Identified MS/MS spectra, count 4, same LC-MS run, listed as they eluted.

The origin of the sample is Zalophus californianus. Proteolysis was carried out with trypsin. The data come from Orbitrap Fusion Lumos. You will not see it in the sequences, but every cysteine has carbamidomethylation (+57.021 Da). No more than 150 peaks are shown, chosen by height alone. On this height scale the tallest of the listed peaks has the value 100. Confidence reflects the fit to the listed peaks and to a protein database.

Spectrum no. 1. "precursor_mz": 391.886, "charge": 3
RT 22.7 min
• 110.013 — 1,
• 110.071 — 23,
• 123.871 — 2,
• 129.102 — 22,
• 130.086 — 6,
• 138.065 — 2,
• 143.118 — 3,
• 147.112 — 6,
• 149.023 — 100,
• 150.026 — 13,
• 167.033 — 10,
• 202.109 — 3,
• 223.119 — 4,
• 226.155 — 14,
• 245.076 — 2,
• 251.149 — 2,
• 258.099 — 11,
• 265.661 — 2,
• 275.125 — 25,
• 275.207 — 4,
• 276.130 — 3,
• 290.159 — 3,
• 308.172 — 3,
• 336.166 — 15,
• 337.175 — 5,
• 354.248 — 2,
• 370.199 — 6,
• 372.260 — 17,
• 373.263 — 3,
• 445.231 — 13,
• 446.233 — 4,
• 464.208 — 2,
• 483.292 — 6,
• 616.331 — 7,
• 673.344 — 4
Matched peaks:
147.11  y1 +K
275.21  y2 +K
372.26  y3 +P
616.33  y5 +DE
275.13  b2 +HH
138.07  b2++
445.23  b4 +LG
223.12  b4++
673.34  b6 +LD
337.18  b6++
129.10  y1-H2O
130.09  y1-NH3
354.25  y3-H2O
483.29  y4-H2O
370.20  b3-H2O
308.17  internal HLG
110.07  imm. H
276.13  b2 iso1
373.26  y3 iso1
446.23  b4 iso1
Shortlist:
1. HHLGLDEPKK	99%
Protein match: Insulin-like growth factor-binding protein 2 (IGFBP2, A0A6J2CXW3)

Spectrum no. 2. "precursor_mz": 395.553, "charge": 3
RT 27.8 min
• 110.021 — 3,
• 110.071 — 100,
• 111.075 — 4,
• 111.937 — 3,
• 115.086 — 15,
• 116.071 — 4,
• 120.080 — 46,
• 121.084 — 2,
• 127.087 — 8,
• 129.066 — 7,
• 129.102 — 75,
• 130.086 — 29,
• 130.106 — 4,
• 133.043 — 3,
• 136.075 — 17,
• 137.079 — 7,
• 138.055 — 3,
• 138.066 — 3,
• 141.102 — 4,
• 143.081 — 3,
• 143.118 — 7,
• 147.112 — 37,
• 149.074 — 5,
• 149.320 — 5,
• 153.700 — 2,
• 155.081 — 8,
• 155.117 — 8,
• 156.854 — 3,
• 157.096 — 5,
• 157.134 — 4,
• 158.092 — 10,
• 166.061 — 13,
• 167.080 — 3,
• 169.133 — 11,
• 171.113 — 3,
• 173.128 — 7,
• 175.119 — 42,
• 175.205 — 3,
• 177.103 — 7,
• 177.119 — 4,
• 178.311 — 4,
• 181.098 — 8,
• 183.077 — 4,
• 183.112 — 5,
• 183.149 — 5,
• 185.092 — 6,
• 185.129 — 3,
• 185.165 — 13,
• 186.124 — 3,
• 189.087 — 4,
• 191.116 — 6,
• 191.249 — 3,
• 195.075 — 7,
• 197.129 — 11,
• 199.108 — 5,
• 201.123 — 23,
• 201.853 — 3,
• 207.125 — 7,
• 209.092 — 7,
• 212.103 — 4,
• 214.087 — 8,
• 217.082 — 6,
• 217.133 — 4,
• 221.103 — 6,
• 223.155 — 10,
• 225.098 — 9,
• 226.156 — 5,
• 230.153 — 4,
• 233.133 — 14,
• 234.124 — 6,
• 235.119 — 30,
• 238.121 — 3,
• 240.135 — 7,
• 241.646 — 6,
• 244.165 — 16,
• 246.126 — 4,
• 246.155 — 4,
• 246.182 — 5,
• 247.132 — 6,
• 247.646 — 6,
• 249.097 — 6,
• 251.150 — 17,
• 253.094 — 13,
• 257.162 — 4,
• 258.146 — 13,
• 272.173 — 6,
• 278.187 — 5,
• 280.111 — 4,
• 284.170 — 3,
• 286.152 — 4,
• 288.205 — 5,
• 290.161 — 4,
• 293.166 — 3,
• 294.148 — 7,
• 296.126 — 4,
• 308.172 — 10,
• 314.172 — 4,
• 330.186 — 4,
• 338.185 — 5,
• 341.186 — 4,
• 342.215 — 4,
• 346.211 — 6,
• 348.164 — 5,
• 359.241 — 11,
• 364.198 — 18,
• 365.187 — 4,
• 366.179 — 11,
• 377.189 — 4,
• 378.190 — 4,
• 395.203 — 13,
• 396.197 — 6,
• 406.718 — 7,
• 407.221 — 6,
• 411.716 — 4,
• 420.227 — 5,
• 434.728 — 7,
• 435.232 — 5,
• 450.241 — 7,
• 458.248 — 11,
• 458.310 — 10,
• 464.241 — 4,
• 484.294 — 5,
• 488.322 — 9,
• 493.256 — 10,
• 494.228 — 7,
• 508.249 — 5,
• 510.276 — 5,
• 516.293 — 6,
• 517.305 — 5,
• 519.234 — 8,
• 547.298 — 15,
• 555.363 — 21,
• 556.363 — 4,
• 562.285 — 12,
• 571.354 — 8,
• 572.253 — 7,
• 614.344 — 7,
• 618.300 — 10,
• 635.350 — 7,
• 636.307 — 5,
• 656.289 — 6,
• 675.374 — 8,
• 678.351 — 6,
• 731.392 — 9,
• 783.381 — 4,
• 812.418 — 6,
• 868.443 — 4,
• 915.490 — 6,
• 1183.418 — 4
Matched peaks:
147.11  y1 +K
346.21  y3 +AQ
562.29  y5 +SE
675.37  y6 +L
338.19  y6++
812.42  y7 +H
406.72  y7++
510.28  b4
420.23  b7++ +LSE
129.10  y1-H2O
130.09  y1-NH3
257.16  y2-H2O
258.15  y2-NH3
493.26  b4-NH3
247.13  b4-NH3++
411.72  b7-NH3++
110.07  imm. H
120.08  imm. F
111.08  imm. H iso1
121.08  imm. F iso1
130.11  y1-H2O iso1
407.22  y7++ iso1
Shortlist:
1. KFPHLSEAQK	98%
Protein match: Large ribosomal subunit protein uL29m (MRPL47, A0A6J2CD45)
Apparently also in the isolation window: HDLQHPVIAR, charge 3, m/z 395.89; its peaks: y1 175.12, y2 246.16, b2 253.09, y3 359.24, b3 366.18, y4 458.31, y5 555.36

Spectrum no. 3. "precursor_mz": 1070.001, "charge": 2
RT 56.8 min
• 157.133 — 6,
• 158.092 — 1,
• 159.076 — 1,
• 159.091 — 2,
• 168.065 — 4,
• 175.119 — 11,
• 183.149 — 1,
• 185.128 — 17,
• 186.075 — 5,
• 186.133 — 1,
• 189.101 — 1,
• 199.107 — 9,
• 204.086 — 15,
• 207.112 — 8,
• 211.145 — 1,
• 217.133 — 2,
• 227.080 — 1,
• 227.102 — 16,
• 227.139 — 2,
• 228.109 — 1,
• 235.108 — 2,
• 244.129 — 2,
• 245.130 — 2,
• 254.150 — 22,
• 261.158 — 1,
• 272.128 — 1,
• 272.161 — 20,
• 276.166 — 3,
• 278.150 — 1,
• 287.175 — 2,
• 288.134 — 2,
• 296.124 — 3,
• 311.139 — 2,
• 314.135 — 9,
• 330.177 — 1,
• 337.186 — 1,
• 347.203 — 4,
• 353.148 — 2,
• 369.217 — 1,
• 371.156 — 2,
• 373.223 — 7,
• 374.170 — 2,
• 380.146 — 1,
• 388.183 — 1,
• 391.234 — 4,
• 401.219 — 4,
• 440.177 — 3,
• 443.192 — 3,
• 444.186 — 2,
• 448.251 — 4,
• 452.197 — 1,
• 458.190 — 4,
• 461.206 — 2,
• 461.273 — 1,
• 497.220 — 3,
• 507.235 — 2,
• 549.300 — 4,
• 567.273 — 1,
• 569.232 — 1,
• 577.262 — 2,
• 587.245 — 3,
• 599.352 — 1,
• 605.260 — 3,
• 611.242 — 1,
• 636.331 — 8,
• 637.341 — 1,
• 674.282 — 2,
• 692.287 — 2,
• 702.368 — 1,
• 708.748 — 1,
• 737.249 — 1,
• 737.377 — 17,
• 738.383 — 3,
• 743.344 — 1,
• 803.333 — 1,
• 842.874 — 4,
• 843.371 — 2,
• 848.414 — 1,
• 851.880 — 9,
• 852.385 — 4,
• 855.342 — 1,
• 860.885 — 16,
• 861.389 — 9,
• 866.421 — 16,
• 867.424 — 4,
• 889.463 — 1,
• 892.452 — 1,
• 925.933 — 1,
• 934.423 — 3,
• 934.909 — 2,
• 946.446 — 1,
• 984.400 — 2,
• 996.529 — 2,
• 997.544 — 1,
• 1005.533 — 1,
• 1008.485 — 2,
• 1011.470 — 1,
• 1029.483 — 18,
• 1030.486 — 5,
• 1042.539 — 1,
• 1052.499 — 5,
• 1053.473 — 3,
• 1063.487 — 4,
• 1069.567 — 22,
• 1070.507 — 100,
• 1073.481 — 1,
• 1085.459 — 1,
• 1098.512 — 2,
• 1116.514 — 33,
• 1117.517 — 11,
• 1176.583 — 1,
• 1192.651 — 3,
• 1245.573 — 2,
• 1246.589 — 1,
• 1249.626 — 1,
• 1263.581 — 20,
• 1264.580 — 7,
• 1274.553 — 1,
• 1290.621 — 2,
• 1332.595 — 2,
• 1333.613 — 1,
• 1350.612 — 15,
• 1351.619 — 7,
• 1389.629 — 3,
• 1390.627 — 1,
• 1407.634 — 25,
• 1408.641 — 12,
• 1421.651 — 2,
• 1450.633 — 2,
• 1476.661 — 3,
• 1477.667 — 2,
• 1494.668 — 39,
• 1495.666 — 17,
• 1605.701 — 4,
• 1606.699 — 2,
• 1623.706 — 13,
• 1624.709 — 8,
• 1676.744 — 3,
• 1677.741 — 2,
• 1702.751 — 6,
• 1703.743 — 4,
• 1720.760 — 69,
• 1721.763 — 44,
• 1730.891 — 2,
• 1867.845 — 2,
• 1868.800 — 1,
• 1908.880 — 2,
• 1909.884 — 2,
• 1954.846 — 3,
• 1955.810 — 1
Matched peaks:
175.12  y1 +R
276.17  y2 +T
347.20  y3 +A
448.25  y4 +T
549.30  y5 +T
636.33  y6 +S
737.38  y7 +T
866.42  y8 +E
1029.48  y9 +Y
1116.51  y10 +S
1263.58  y11 +F
1350.61  y12 +S
1407.63  y13 +G
1494.67  y14 +S
1623.71  y15 +E
1720.76  y16 +P
860.89  y16++
1867.85  y17 +F
934.42  y17++
1954.85  y18 +S
185.13  b2 +IA
272.16  b3 +S
158.09  y1-NH3
330.18  y3-NH3
848.41  y8-H2O
1011.47  y9-H2O
1098.51  y10-H2O
1245.57  y11-H2O
1332.60  y12-H2O
1389.63  y13-H2O
1476.66  y14-H2O
1605.70  y15-H2O
1702.75  y16-H2O
851.88  y16-H2O++
254.15  b3-H2O
401.22  b4-H2O
157.13  a2
159.08  internal AS
199.11  internal PE-CO
207.11  internal SF-CO
217.13  internal FP-CO
227.10  internal PE
235.11  internal SF
245.13  internal FP
296.12  internal PES-H2O
314.14  internal PES
371.16  internal PESG
374.17  internal FPE
380.15  internal SYE
458.19  internal PESGS
461.21  internal SFPE
605.26  internal PESGSF
186.13  b2 iso1
738.38  y7 iso1
852.39  y16-H2O++ iso1
861.39  y16++ iso1
867.42  y8 iso1
1030.49  y9 iso1
1117.52  y10 iso1
1264.58  y11 iso1
1351.62  y12 iso1
1390.63  y13-H2O iso1
1408.64  y13 iso1
1477.67  y14-H2O iso1
1495.67  y14 iso1
1606.70  y15-H2O iso1
1624.71  y15 iso1
1703.74  y16-H2O iso1
1721.76  y16 iso1
Shortlist:
1. IASFPESGSFSYETSTTATR	99%
Protein match: Microtubule-associated protein 1B isoform X1 (MAP1B, A0A6J2E0P3)

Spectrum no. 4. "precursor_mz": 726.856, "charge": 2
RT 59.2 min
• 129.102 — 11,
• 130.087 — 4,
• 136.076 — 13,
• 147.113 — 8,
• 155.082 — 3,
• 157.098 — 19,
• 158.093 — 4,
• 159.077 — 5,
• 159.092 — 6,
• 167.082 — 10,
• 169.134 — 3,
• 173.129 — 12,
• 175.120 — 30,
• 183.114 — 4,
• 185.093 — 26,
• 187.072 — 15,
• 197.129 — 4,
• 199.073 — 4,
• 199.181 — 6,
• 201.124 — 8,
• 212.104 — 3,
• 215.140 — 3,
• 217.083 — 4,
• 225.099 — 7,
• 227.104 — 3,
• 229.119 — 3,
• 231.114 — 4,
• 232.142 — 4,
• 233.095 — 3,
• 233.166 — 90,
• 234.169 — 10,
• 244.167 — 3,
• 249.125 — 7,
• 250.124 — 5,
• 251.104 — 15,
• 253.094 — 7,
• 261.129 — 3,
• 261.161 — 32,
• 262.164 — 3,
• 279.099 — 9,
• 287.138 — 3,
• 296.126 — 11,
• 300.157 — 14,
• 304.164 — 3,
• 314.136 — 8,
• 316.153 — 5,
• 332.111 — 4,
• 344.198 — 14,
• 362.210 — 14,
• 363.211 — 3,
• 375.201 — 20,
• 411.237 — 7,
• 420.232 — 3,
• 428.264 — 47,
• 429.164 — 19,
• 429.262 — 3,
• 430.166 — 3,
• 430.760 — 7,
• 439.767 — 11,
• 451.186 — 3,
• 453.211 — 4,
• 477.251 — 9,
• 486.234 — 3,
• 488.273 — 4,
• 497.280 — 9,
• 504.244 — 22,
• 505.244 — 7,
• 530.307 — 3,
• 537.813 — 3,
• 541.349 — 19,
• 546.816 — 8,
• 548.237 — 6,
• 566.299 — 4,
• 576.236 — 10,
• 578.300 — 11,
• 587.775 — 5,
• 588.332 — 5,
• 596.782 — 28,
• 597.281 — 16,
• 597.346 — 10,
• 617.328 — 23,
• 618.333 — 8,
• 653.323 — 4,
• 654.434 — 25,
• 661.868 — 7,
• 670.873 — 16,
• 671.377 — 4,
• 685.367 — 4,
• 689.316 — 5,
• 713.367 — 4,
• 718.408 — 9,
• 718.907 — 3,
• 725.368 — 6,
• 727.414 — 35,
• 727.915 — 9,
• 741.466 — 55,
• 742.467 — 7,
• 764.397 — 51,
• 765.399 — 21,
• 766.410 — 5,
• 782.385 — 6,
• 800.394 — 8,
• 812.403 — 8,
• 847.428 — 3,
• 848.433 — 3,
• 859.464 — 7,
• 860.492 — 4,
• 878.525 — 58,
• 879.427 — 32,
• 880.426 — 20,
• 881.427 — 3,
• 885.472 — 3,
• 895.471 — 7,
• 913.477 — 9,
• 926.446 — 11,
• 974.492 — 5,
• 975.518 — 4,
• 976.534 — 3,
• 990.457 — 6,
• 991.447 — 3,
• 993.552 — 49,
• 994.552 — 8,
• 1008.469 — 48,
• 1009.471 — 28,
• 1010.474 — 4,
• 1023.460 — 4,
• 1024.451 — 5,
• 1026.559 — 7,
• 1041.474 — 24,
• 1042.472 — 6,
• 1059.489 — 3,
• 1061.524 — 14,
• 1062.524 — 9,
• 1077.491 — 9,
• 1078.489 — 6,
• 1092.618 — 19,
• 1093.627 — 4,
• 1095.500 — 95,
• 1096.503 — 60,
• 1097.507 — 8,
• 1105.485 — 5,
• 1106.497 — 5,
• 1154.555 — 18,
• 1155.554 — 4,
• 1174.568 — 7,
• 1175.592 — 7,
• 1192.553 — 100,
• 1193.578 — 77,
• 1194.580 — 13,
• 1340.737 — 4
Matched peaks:
175.12  y1 +R
304.16  y2 +E
375.20  y3 +A
504.24  y4 +E
617.33  y5 +I
764.40  y6 +F
879.43  y7 +D
1008.47  y8 +E
1095.50  y9 +S
1192.55  y10 +P
596.78  y10++
653.32  y11++ +I
261.16  b2 +FI
689.32  b6
158.09  y1-NH3
287.14  y2-NH3
486.23  y4-H2O
990.46  y8-H2O
991.45  y8-NH3
1077.49  y9-H2O
587.78  y10-H2O++
233.17  a2
296.13  internal PSE-H2O
314.14  internal PSE
332.11  internal SED
429.16  internal PSED
576.24  internal PSEDF
234.17  a2 iso1
262.16  b2 iso1
430.17  internal PSED iso1
505.24  y4 iso1
597.28  y10++ iso1
618.33  y5 iso1
765.40  y6 iso1
880.43  y7 iso1
881.43  y7 iso2
1009.47  y8 iso1
1010.47  y8 iso2
1078.49  y9-H2O iso1
1096.50  y9 iso1
1097.51  y9 iso2
Shortlist:
1. FIPSEDFIEAER	99%
Protein match: SPARC-like protein 1 (SPARCL1, A0A6J2DC08)
Apparently also in the isolation window: IFTVDHSLLPVGR, charge 2, m/z 727.41; its peaks: y2 232.14, b3 362.21, y4 428.26, y5 541.35, y6 654.43, b6 713.37, y7 741.47, b7 800.39, y8 878.53, b8 913.48, y9 993.55, y10 1092.62, y12 1340.74